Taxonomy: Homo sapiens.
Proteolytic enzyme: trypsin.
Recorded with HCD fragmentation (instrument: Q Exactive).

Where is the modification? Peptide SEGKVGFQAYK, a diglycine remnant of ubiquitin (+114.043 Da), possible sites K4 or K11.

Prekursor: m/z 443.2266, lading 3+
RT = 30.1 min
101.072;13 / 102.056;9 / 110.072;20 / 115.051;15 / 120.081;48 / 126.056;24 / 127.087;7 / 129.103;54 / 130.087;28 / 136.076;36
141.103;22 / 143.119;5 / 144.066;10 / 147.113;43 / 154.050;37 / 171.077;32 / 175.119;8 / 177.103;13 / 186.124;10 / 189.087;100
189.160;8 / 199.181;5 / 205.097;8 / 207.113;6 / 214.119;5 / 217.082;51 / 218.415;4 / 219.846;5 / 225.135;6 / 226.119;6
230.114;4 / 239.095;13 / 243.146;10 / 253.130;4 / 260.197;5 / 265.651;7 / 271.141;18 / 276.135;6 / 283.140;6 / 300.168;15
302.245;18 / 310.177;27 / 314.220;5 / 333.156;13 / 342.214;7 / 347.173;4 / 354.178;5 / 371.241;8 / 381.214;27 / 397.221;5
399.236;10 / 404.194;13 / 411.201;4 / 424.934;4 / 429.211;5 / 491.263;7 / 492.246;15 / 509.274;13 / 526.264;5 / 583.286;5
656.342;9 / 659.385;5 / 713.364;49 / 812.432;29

Placement on K4 fits y1 at 147.113, y6 at 713.364 and y7 at 812.432; placement on K11 does not. SEGK(+114.04)VGFQAYK, modified at K4.

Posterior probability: 99%
Peak assignments:
m/z 101.07: immonium Q
m/z 102.06: immonium E
m/z 120.08: immonium F
m/z 129.10: y1-H2O
m/z 130.09: y1-NH3
m/z 136.08: immonium Y
m/z 147.11: y1
m/z 177.10: internal GF-CO
m/z 189.09: a2
m/z 205.10: internal GF
m/z 217.08: b2
m/z 276.14: internal FQ
m/z 300.17: internal GK(+114.04)
m/z 310.18: y2
m/z 314.22: internal K(+114.04)V-CO
m/z 333.16: internal GFQ
m/z 342.21: internal K(+114.04)V
m/z 347.17: internal FQA
m/z 381.21: y3
m/z 399.24: internal GK(+114.04)V
m/z 404.19: internal GFQA
m/z 411.20: internal EGK(+114.04)-H2O
m/z 429.21: internal EGK(+114.04)
m/z 491.26: y4-H2O
m/z 492.25: y4-NH3
m/z 509.27: y4
m/z 656.34: y5
m/z 713.36: y6
m/z 812.43: y7